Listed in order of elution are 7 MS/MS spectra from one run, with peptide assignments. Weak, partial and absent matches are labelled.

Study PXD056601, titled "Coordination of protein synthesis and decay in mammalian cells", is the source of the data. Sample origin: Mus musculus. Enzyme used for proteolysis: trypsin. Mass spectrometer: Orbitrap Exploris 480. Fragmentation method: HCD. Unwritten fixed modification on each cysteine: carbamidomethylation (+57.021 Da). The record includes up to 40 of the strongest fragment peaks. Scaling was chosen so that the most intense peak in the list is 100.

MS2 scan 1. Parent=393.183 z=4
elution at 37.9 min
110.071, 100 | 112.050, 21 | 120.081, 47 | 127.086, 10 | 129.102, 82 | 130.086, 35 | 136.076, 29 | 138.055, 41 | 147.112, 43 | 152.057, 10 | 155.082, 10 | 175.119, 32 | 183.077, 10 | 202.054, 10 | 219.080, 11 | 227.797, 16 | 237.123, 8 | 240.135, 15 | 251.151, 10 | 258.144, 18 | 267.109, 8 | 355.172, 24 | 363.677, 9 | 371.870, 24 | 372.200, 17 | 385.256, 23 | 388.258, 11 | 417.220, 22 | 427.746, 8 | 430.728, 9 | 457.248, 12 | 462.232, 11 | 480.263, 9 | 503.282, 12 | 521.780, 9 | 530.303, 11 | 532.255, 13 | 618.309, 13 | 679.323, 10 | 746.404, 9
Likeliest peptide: none found
Measured neutral mass: 1568.703 Da

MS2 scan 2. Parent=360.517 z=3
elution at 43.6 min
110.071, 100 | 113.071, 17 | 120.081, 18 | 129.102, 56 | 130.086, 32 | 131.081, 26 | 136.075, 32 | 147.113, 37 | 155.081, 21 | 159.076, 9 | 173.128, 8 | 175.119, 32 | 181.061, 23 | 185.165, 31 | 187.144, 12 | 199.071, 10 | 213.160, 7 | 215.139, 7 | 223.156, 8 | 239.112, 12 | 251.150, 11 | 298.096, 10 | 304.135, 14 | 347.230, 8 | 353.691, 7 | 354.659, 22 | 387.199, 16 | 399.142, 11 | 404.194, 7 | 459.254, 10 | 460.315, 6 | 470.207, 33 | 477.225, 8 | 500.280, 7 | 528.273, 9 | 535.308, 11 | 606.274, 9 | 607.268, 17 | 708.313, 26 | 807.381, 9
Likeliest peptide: GTLVTHCYK isolated at M+1
Posterior probability: 0.99
Alternatives: none found
Chemical formula: C47H75N13O14S
Measured neutral mass: 1078.529 Da (M+1 peak)
Assigned peaks:
immonium H: 110.071
y1-H2O: 129.102
y1-NH3: 130.086
a2: 131.081
immonium Y: 136.075
y1: 147.113
b2: 159.076
int LV-CO: 185.165
int TL-CO: 187.144
int LV: 213.160
int TL: 215.139
int TH: 239.112
int HC: 298.096
y4++: 304.135
y5++: 354.659
int THC: 399.142
y6++: 404.194
y3: 470.207
y4: 607.268
y5: 708.313
y6: 807.381

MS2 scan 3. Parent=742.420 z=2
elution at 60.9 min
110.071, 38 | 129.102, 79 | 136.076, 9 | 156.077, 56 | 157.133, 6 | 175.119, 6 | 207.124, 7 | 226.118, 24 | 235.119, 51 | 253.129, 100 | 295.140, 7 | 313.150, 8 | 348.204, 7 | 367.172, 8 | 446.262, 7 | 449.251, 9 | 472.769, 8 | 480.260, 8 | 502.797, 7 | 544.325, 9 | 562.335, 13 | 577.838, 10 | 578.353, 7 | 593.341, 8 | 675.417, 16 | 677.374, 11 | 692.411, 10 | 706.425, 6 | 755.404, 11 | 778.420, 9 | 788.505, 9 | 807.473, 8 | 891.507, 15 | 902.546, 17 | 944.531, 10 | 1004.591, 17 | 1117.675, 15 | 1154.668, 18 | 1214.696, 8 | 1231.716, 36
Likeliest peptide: SNKPIHTIILNPH
Posterior probability: 0.99
Alternatives: none found
Chemical formula: C67H110N20O18
Measured neutral mass: 1482.825 Da
Assigned peaks:
immonium H: 110.071
y1: 156.077
y2-H2O: 235.119
y2: 253.129
b3-NH3: 313.150
int PIH: 348.204
y3: 367.172
int PIHT: 449.251
y8++: 472.769
y4: 480.260
b9++: 502.797
int PIHTI: 562.335
y10++: 577.838
y5: 593.341
int PIHTII: 675.417
b6: 677.374
y6: 706.425
b7: 778.420
y7: 807.473
b8: 891.507
y8: 944.531
b9: 1004.591
b10: 1117.675
y10: 1154.668
b11-NH3: 1214.696
b11: 1231.716

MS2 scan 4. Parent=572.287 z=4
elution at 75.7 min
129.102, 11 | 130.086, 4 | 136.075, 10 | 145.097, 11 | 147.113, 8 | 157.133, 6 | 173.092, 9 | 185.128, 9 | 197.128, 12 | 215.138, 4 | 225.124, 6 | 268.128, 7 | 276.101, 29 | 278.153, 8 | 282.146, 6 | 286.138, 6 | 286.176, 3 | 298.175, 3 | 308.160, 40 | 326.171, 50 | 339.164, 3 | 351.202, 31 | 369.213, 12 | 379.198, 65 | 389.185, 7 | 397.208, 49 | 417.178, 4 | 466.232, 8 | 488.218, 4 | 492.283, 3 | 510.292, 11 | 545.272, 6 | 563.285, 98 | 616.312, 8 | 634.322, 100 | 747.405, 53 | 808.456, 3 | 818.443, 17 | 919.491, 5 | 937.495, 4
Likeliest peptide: KQTIEN[Deamidated]SQGAYQEAFDISKK
Posterior probability: 0.15
Alternatives: KQTIENSQ[Deamidated]GAYQEAFDISKK - 0.15; KQ[Deamidated]TIENSQGAYQEAFDISKK - 0.10; KQTIENSQGAYQ[Deamidated]EAFDISKK - 0.10
The site of the modification is ambiguous.
Measured neutral mass: 2285.119 Da
Assigned peaks (first sequence):
y1-H2O: 129.102
y1-NH3: 130.086
immonium Y: 136.075
y1: 147.113
y6++: 369.213
y7: 808.456
y8-H2O: 919.491
y8: 937.495

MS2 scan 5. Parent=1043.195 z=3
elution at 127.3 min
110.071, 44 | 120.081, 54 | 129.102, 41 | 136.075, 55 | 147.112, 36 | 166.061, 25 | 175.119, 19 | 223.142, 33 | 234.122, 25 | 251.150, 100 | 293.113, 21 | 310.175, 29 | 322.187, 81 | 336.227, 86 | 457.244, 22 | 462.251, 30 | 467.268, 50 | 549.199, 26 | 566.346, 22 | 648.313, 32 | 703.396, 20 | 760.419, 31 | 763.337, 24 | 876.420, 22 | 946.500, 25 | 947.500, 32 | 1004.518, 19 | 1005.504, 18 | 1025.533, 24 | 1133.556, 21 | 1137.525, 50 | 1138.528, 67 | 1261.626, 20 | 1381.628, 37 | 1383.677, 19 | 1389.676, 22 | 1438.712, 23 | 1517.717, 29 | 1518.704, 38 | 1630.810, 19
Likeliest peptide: LHAVCTLSQMLEILQQQEKIDADMVGR isolated at M+1
Posterior probability: 0.99
Alternatives: none found
Chemical formula: C132H224N38O43S3
Measured neutral mass: 3126.563 Da (M+1 peak)
Assigned peaks:
immonium H: 110.071
y1: 175.119
b2: 251.150
b3: 322.187
y4: 462.251
y6: 648.313
y7: 763.337
y8: 876.420
y9: 1004.518
y10: 1133.556
y11: 1261.626
b12: 1383.677
y12: 1389.676
y25++: 1438.712
y13: 1517.717
y14: 1630.810

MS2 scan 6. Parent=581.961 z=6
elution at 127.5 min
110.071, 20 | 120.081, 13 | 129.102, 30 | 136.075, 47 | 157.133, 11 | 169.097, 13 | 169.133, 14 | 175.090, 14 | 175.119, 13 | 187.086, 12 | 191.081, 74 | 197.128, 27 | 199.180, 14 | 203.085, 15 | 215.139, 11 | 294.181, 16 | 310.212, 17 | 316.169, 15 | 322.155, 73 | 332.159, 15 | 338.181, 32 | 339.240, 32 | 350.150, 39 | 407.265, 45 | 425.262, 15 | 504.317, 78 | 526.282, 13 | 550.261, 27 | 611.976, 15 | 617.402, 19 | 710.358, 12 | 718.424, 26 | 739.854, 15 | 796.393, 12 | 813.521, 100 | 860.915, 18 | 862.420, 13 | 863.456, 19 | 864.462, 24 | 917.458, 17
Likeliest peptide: MALIQMGSVE[Dehydrated]EAVQALIELHNHDLGENHHLR
Posterior probability: 0.10
Alternatives: MALIQMGSVEE[Dehydrated]AVQALIELHNHDLGENHHLR - 0.10; MALIQMGS[Dehydrated]VEEAVQALIELHNHDLGENHHLR - 0.10
The site of the modification is ambiguous.
Measured neutral mass: 3485.722 Da
Assigned peaks (first sequence):
immonium H: 110.071
a2: 175.090
y1: 175.119
b2: 203.085
b3: 316.169
y3: 425.262
y15+++: 611.976
y12++: 739.854
y13++: 796.393
y14++: 860.915
y7: 862.420
y15++: 917.458

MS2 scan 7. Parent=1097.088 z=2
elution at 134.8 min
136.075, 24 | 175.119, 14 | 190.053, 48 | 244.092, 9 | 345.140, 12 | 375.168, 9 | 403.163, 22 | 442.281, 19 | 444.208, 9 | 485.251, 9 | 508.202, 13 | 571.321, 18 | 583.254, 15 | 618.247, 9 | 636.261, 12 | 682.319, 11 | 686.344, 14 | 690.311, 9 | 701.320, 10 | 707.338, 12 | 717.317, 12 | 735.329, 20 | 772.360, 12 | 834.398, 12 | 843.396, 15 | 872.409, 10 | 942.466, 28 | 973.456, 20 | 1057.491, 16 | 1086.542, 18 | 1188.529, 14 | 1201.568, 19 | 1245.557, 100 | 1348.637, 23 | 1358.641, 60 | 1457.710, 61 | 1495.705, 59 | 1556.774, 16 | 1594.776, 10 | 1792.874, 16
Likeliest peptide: LNNFNSYLAILSALDSAPIR isolated at M+1
Posterior probability: 0.30
Alternatives: YIMSYVSRVSGGGPKVQHVK isolated at M+1 - 0.05
Another sequence also explains some of the peaks.
Measured neutral mass: 2192.161 Da (M+1 peak)
Assigned peaks (first sequence):
immonium Y: 136.075
y1: 175.119
b6: 690.311